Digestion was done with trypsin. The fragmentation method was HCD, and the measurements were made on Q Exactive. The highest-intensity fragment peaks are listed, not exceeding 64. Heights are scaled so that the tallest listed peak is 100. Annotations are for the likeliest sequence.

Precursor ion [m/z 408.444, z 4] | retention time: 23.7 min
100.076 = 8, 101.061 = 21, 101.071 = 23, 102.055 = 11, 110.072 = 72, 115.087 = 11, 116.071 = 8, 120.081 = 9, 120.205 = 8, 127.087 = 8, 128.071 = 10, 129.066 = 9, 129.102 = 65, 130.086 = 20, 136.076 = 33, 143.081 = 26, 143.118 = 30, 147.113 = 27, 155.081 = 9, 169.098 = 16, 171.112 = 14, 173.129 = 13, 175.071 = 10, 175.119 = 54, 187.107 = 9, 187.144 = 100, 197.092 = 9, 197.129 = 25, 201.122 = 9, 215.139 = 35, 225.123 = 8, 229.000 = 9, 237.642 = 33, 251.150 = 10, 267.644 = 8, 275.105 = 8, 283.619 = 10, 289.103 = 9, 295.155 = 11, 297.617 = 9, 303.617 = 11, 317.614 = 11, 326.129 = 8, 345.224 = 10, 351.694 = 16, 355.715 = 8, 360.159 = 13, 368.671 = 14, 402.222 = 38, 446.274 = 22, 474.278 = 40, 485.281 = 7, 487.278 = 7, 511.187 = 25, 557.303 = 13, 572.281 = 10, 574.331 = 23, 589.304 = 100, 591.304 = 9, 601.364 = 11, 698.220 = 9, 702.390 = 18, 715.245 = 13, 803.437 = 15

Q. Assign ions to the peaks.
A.
ion	m/z
y1 +R	175.12
y4 +GNK	474.28
y4²⁺	237.64
y5 +D	589.30
y5²⁺	295.16
y6 +I	702.39
y6²⁺	351.69
y7 +T	803.44
y7²⁺	402.22
y9²⁺ +GL	487.28
b5	511.19
b7 +M[+15.9949]G	715.25
y5-NH3	572.28
b7-NH3	698.22
a2	175.07
imm H	110.07

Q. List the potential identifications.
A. DSHGNM[+15.9949]GLTIDGNKR
P(correct): 0.99

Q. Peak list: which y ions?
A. y1, y4, y5, y6, y7 and y9.